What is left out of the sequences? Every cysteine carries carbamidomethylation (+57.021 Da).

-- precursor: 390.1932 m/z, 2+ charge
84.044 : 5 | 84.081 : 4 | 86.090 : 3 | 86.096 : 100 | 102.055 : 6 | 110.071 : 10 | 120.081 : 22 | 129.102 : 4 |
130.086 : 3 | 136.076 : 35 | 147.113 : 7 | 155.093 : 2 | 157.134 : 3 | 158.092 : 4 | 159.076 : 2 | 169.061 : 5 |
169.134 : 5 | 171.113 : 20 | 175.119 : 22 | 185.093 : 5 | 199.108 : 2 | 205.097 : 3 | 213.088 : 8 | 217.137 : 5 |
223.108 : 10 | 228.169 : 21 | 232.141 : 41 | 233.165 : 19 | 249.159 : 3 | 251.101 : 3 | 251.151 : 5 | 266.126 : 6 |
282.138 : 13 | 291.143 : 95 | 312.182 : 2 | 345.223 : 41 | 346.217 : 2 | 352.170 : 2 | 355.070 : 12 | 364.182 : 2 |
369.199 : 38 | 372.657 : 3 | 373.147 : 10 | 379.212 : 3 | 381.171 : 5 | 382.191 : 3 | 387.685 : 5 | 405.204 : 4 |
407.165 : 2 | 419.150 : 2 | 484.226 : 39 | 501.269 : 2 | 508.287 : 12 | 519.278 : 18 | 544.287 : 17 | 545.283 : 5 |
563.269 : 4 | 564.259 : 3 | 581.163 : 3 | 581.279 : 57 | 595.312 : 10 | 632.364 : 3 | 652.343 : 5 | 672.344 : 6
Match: TPDPHGR (prob. 60%) or TPPDHGR (prob. 20%)
Observed mass: 778.372 Da
What each peak is for the first candidate: imm. H = 110.071; y1-NH3 = 158.092; a2 = 171.113; y1 = 175.119; b2 = 199.108; y2 = 232.141; y5-H2O^2 = 282.138; y5^2 = 291.143; y3-NH3 = 352.170; y3 = 369.199; internal DPHG = 407.165; y5-H2O = 563.269; y5 = 581.279

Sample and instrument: The sample is from Equus caballus. Recorded for this sample: material: spermatozoa (semen pellet). Cleaved with trypsin. The instrument in this experiment was Q Exactive HF; ions were fragmented by HCD.